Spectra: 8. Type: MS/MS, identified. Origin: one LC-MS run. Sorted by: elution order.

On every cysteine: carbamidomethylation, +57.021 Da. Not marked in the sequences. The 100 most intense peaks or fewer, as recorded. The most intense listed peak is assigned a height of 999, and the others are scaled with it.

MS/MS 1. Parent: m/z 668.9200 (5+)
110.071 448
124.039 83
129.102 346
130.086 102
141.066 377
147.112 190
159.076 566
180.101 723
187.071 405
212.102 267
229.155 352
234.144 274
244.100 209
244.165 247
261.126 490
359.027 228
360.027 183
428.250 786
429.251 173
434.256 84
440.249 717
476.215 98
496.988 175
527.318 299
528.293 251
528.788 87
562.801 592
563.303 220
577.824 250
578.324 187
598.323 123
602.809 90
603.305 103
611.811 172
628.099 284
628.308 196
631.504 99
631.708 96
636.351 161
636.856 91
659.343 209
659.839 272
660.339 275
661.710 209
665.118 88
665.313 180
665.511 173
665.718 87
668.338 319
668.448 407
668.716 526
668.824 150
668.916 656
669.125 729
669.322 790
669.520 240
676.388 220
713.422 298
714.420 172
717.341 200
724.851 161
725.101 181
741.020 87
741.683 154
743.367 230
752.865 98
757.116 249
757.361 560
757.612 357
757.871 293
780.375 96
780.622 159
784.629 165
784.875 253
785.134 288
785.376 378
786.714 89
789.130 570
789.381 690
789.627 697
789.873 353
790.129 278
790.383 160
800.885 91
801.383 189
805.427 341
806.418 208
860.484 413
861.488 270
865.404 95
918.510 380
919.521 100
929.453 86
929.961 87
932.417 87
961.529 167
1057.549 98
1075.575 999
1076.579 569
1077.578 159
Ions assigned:
m/z 668.916: p^5 iso1
m/z 159.076: a2
m/z 668.716: p^5
m/z 110.071: H immonium
m/z 187.071: b2
m/z 918.510: y8
m/z 129.102: y1-H2O
m/z 805.427: y7
m/z 234.144: y2
m/z 528.293: y9^2
m/z 577.824: y10^2
m/z 743.367: y13^2
m/z 676.388: y6
m/z 717.341: y18^3
m/z 147.112: y1
m/z 801.383: y14^2 iso1
m/z 578.324: y10^2 iso1
m/z 665.313: p-NH3^5
m/z 665.511: p-NH3^5 iso1
m/z 130.086: y1-NH3
m/z 919.521: y8 iso1
m/z 631.504: y27^5
m/z 631.708: y27^5 iso1
m/z 865.404: y15^2
m/z 800.885: y14^2
m/z 786.714: y20^3
m/z 665.118: p-H2O^5
m/z 741.020: y19^3
m/z 929.961: y16^2 iso1
m/z 665.718: p-NH3^5 iso2
m/z 929.453: y16^2
m/z 434.256: y4
What it could be:
#1 GEQEDRPGLHAYEKEDSDEVHLEELSLSK at M+1	0.90
Theoretical neutral mass: 3338.5539 Da
Matched intensity: 26%
Source protein: Lymphocyte-specific protein 1 (LSP1, P33241)

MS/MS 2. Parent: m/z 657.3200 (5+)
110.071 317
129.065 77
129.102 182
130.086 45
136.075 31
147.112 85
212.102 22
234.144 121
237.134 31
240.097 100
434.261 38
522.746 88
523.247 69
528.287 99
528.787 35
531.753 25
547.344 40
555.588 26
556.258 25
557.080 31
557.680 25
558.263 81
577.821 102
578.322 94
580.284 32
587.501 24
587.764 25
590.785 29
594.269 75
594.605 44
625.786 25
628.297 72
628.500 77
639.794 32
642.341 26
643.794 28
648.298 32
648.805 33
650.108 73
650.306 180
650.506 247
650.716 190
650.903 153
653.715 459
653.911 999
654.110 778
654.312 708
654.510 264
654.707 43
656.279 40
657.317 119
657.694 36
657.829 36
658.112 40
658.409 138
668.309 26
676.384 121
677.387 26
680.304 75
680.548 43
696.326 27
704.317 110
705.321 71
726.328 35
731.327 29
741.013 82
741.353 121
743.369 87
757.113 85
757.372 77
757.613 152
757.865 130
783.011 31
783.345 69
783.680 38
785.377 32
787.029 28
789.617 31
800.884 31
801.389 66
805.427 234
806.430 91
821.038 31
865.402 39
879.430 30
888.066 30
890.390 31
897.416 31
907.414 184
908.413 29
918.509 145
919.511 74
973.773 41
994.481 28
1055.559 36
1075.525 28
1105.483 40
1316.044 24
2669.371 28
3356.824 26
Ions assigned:
m/z 653.911: p-NH3^5
m/z 654.110: p-NH3^5 iso1
m/z 654.312: p-NH3^5 iso2
m/z 653.715: p-H2O^5
m/z 110.071: H immonium
m/z 654.510: p-NH3^5 iso3
m/z 805.427: y7
m/z 907.414: b8-H2O
m/z 129.102: y1-H2O
m/z 918.509: y8
m/z 676.384: y6
m/z 234.144: y2
m/z 741.353: y19^3 iso1
m/z 704.317: b12-H2O^2
m/z 577.821: y10^2
m/z 240.097: b2-H2O
m/z 528.287: y9^2
m/z 578.322: y10^2 iso1
m/z 806.430: y7 iso1
m/z 522.746: b9-H2O^2
m/z 743.369: y13^2
m/z 147.112: y1
m/z 741.013: y19^3
m/z 558.263: b10-H2O^2
m/z 919.511: y8 iso1
m/z 523.247: b9-H2O^2 iso1
m/z 130.086: y1-NH3
m/z 1105.483: b19-H2O^2
m/z 547.344: y5
m/z 865.402: y15^2
m/z 434.261: y4
m/z 1055.559: y9
m/z 528.787: y9^2 iso1
m/z 648.805: b11^2
m/z 639.794: b11-H2O^2
m/z 237.134: VH internal
m/z 800.884: y14^2
m/z 136.075: Y immonium
m/z 890.390: b15-H2O^2
m/z 908.413: b8-H2O iso1
m/z 677.387: y6 iso1
m/z 642.341: y11^2
m/z 531.753: b9^2
What it could be:
#1 EQEDRPGLHAYEKEDSDEVHLEELSLSK	0.90
Theoretical neutral mass: 3281.5324 Da
Error: +9.5 ppm
Matched intensity: 66%
Source protein: Lymphocyte-specific protein 1 (LSP1, P33241)

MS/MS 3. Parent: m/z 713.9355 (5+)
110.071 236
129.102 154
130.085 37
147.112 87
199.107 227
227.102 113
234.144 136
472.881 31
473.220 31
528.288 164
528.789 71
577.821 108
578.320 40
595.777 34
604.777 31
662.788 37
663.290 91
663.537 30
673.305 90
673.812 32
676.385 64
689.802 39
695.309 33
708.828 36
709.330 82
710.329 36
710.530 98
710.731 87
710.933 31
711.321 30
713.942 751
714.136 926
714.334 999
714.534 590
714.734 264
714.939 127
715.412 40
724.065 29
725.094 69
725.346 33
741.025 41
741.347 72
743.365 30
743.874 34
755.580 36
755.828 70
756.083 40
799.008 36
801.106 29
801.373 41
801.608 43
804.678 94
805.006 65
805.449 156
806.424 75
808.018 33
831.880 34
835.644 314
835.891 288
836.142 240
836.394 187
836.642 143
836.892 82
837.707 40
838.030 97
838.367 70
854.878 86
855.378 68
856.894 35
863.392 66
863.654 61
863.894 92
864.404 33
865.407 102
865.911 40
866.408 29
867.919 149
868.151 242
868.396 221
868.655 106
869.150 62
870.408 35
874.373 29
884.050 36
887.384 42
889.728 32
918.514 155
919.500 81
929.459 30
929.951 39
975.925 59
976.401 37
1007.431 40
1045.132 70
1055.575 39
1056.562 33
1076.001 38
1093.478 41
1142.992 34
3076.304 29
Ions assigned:
m/z 110.071: H immonium
m/z 199.107: a2
m/z 528.288: y9^2
m/z 918.514: y8
m/z 129.102: y1-H2O
m/z 234.144: y2
m/z 227.102: b2
m/z 577.821: y10^2
m/z 865.407: y15^2
m/z 710.530: p-NH3^5
m/z 804.678: b21^3
m/z 673.305: b12^2
m/z 710.731: p-NH3^5 iso1
m/z 147.112: y1
m/z 854.878: b15^2
m/z 528.789: y9^2 iso1
m/z 855.378: b15^2 iso1
m/z 805.006: b21^3 iso1
m/z 676.385: y6
m/z 741.025: y19^3
m/z 837.707: b22^3
m/z 865.911: y15^2 iso1
m/z 578.320: y10^2 iso1
m/z 1055.575: y9
m/z 130.085: y1-NH3
m/z 708.828: b13^2
m/z 856.894: y15-NH3^2
m/z 743.874: y13^2 iso1
m/z 595.777: b11-H2O^2
m/z 673.812: b12^2 iso1
m/z 604.777: b11^2
m/z 472.881: b13^3
m/z 473.220: b13^3 iso1
m/z 710.933: p-NH3^5 iso2
m/z 743.365: y13^2
m/z 929.459: y16^2
m/z 866.408: y15^2 iso2
What it could be:
#1 PEGEQEDRPGLHAYEKEDSDEVHLEELSLSK	0.99
Theoretical neutral mass: 3564.6492 Da
Error: -2.3 ppm
Matched intensity: 26%
Source protein: Lymphocyte-specific protein 1 (LSP1, P33241)

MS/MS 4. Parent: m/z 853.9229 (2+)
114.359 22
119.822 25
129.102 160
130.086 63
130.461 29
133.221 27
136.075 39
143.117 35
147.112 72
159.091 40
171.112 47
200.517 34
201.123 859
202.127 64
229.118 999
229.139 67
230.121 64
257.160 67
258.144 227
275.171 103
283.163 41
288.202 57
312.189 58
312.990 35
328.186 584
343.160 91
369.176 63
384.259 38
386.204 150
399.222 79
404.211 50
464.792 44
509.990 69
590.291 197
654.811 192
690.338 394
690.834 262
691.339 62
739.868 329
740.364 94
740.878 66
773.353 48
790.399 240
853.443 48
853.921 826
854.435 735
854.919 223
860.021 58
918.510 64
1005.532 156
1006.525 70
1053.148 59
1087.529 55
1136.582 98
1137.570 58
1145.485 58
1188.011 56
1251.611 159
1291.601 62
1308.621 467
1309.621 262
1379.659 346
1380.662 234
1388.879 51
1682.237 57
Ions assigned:
m/z 229.118: b2
m/z 201.123: a2
m/z 853.921: p^2
m/z 328.186: b3
m/z 1308.621: y11
m/z 690.338: y12^2
m/z 1379.659: y12
m/z 739.868: y13^2
m/z 690.834: y12^2 iso1
m/z 1309.621: y11 iso1
m/z 790.399: y6
m/z 1380.662: y12 iso1
m/z 654.811: y11^2
m/z 1251.611: y10
m/z 1005.532: y8
m/z 1136.582: y9
m/z 740.364: y13^2 iso1
m/z 343.160: VAGD internal
m/z 399.222: b4
m/z 918.510: y7
m/z 202.127: a2 iso1
m/z 230.121: b2 iso1
m/z 1291.601: y11-NH3
m/z 691.339: y12^2 iso2
m/z 171.112: VA internal
m/z 159.091: W immonium
m/z 143.117: VA-CO internal
What it could be:
#1 DIVAGDMSKKSLWEQ	0.99
Theoretical neutral mass: 1705.8345 Da
Error: -1.9 ppm
Matched intensity: 68%
Source protein: Lymphocyte-specific protein 1 (LSP1, P33241)

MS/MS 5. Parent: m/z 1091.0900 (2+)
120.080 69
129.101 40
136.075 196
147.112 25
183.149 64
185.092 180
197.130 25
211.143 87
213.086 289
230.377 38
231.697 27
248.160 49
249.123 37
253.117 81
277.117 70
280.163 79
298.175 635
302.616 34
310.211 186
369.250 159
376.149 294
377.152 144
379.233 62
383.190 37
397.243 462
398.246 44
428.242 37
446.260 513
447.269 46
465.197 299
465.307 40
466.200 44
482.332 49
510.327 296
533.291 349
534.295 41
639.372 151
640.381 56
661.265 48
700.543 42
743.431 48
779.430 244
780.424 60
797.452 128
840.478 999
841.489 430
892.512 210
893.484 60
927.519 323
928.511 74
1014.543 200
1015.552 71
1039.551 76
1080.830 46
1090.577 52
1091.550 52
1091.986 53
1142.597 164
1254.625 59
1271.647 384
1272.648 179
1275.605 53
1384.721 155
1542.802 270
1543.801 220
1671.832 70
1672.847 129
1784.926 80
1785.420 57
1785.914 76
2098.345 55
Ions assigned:
m/z 840.478: y8
m/z 298.175: b3
m/z 446.260: y4
m/z 397.243: b4
m/z 841.489: y8 iso1
m/z 1271.647: y12
m/z 533.291: y5
m/z 927.519: y9
m/z 510.327: b5
m/z 1542.802: y15
m/z 779.430: b8-H2O
m/z 1543.801: y15 iso1
m/z 892.512: b9-H2O
m/z 1014.543: y10
m/z 310.211: PLV internal
m/z 185.092: b2
m/z 1272.648: y12 iso1
m/z 1142.597: y11
m/z 369.250: a4
m/z 1384.721: y13
m/z 639.372: b6
m/z 1672.847: y16 iso1
m/z 211.143: PL internal
m/z 1784.926: y17
m/z 280.163: b3-H2O
m/z 1785.914: y17 iso1
m/z 1039.551: b10
m/z 1015.552: y10 iso1
m/z 1671.832: y16
m/z 183.149: PL-CO internal
m/z 379.233: b4-H2O
m/z 1254.625: y12-NH3
m/z 640.381: b6 iso1
m/z 248.160: y2
m/z 482.332: a5
m/z 743.431: y7
m/z 398.246: b4 iso1
m/z 534.295: y5 iso1
m/z 129.101: y1-H2O
m/z 428.242: y4-H2O
m/z 147.112: y1
What it could be:
#1 SPLVLEGTIEQSSPPLSPTTK	0.99
Theoretical neutral mass: 2180.1576 Da
Error: +3.6 ppm
Matched intensity: 76%
Source protein: Lymphocyte-specific protein 1 (LSP1, P33241)

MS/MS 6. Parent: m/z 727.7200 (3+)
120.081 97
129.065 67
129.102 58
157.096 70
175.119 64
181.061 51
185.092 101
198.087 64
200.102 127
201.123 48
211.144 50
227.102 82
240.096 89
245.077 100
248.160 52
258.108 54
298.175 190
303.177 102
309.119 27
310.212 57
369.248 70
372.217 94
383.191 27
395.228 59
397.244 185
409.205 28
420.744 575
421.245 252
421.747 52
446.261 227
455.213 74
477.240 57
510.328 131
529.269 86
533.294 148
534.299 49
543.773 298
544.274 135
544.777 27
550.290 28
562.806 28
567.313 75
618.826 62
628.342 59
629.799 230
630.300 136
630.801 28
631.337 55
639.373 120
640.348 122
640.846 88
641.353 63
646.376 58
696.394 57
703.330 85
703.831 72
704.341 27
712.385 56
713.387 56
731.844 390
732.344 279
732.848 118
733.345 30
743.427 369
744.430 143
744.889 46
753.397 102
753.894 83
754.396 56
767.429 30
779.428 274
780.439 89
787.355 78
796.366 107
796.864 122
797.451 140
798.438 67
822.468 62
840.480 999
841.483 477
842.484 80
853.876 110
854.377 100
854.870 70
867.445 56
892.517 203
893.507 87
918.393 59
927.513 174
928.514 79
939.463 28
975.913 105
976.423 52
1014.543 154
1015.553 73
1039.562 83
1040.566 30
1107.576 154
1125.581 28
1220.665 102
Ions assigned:
m/z 840.480: y8
m/z 420.744: y8^2
m/z 841.483: y8 iso1
m/z 743.427: y7
m/z 779.428: b8-H2O
m/z 421.245: y8^2 iso1
m/z 446.261: y4
m/z 892.517: b9-H2O
m/z 298.175: b3
m/z 397.244: b4
m/z 927.513: y9
m/z 1014.543: y10
m/z 533.294: y5
m/z 744.430: y7 iso1
m/z 510.328: b5
m/z 639.373: b6
m/z 185.092: b2
m/z 372.217: y7^2
m/z 240.096: EQ-H2O internal
m/z 1039.562: b10
m/z 842.484: y8 iso2
m/z 928.514: y9 iso1
m/z 1015.553: y10 iso1
m/z 369.248: a4
m/z 157.096: a2
m/z 822.468: y8-H2O
m/z 395.228: SPPL internal
m/z 129.102: y1-H2O
m/z 646.376: y6
m/z 310.212: PLV internal
m/z 696.394: b7
m/z 258.108: EQ internal
m/z 421.747: y8^2 iso2
m/z 248.160: y2
m/z 211.144: PL internal
m/z 534.299: y5 iso1
m/z 201.123: LS internal
m/z 1040.566: b10 iso1
m/z 1125.581: y11-NH3
m/z 562.806: y11-H2O^2
What it could be:
#1 SPLVLEGTIEQSSPPLSPTTK	0.90
Theoretical neutral mass: 2180.1576 Da
Error: -8.9 ppm
Matched intensity: 53%
Source protein: Lymphocyte-specific protein 1 (LSP1, P33241)

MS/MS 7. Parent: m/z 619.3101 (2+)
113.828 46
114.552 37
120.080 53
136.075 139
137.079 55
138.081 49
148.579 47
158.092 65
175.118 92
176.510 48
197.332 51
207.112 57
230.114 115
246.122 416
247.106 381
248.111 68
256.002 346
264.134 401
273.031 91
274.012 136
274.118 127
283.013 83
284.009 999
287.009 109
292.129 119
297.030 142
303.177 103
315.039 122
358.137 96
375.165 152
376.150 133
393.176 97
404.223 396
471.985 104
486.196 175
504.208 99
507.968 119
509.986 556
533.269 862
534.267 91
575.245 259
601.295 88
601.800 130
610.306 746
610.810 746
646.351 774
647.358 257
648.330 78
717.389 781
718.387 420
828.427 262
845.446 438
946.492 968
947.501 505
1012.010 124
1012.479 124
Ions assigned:
m/z 946.492: y9
m/z 533.269: y5
m/z 717.389: y7
m/z 646.351: y6
m/z 610.306: p-H2O^2
m/z 610.810: p-H2O^2 iso1
m/z 947.501: y9 iso1
m/z 845.446: y8
m/z 718.387: y7 iso1
m/z 264.134: a2
m/z 404.223: y4
m/z 828.427: y8-NH3
m/z 575.245: b5-NH3
m/z 647.358: y6 iso1
m/z 375.165: b3-H2O
m/z 136.075: Y immonium
m/z 376.150: b3-NH3
m/z 274.118: b2-H2O
m/z 292.129: b2
m/z 230.114: TQ internal
m/z 303.177: y3
m/z 504.208: b4-NH3
m/z 393.176: b3
m/z 175.118: y1
m/z 158.092: y1-NH3
What it could be:
#1 QYTQAIETAGR	0.99
Theoretical neutral mass: 1236.6099 Da
Error: -3.4 ppm
Matched intensity: 64%
Source protein: Lymphocyte-specific protein 1 (LSP1, P33241)

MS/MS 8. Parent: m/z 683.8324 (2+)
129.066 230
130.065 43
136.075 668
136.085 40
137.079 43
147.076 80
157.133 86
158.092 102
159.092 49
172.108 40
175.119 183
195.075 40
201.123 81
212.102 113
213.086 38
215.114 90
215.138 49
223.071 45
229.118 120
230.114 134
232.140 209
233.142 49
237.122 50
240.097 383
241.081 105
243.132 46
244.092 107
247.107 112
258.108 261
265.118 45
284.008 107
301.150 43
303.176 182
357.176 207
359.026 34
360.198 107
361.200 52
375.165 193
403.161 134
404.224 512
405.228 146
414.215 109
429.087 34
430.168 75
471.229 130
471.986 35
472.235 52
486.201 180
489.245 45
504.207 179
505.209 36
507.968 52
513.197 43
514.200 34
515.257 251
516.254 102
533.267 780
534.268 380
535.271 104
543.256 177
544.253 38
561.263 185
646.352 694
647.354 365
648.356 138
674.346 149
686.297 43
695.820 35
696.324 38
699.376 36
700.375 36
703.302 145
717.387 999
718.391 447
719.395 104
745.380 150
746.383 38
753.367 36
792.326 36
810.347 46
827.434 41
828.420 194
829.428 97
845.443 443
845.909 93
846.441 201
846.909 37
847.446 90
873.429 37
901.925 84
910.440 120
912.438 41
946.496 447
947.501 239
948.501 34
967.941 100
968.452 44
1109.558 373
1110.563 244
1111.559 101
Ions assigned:
m/z 717.387: y7
m/z 533.267: y5
m/z 646.352: y6
m/z 136.075: Y immonium
m/z 404.224: y4
m/z 718.391: y7 iso1
m/z 946.496: y9
m/z 845.443: y8
m/z 240.097: b2-H2O
m/z 534.268: y5 iso1
m/z 1109.558: y10
m/z 647.354: y6 iso1
m/z 258.108: b2
m/z 515.257: y5-H2O
m/z 1110.563: y10 iso1
m/z 947.501: y9 iso1
m/z 129.066: AG internal
m/z 232.140: y2
m/z 846.441: y8 iso1
m/z 828.420: y8-NH3
m/z 175.119: y1
m/z 303.176: y3
m/z 504.207: b4-H2O
m/z 405.228: y4 iso1
m/z 703.302: b6-H2O
m/z 648.356: y6 iso2
m/z 403.161: b3-H2O
m/z 230.114: a2
m/z 247.107: YT-H2O internal
m/z 241.081: b2-NH3
m/z 719.395: y7 iso2
m/z 535.271: y5 iso2
m/z 158.092: y1-NH3
m/z 1111.559: y10 iso2
m/z 829.428: y8-NH3 iso1
m/z 847.446: y8 iso2
m/z 215.114: y2-NH3
m/z 237.122: YT-CO internal
m/z 233.142: y2 iso1
m/z 215.138: IE-CO internal
m/z 243.132: IE internal
m/z 265.118: YT internal
m/z 301.150: TQA internal
m/z 137.079: Y immonium iso1
m/z 827.434: y8-H2O
m/z 505.209: b4-H2O iso1
m/z 699.376: y7-H2O
m/z 948.501: y9 iso2
What it could be:
#1 EQYTQAIETAGR	0.99
Theoretical neutral mass: 1365.6525 Da
Error: -1.6 ppm
Matched intensity: 73%
Source protein: Lymphocyte-specific protein 1 (LSP1, P33241)

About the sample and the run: Sampled organism(s): Homo sapiens. MS/MS fragmentation: HCD.